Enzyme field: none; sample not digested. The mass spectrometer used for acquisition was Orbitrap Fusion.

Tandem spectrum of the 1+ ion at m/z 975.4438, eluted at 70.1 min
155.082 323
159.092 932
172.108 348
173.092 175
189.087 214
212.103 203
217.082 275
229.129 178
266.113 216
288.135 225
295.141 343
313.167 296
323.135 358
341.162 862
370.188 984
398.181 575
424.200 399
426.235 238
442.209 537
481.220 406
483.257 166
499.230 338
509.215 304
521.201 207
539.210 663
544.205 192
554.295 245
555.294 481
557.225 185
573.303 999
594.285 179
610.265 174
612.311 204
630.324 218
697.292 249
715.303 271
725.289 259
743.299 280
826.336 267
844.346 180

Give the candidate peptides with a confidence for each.
1. SEEGPGWTI | confident

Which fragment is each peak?
573.303 y5, 630.324 y6, 217.082 b2, 557.225 b6, 743.299 b7, 844.346 b8, 555.294 y5-H2O, 612.311 y6-H2O, 539.210 b6-H2O, 725.289 b7-H2O, 826.336 b8-H2O, 189.087 a2, 715.303 a7, 212.103 int GPG, 341.162 int PGW, 398.181 int GPGW, 442.209 int PGWT, 159.092 immonium W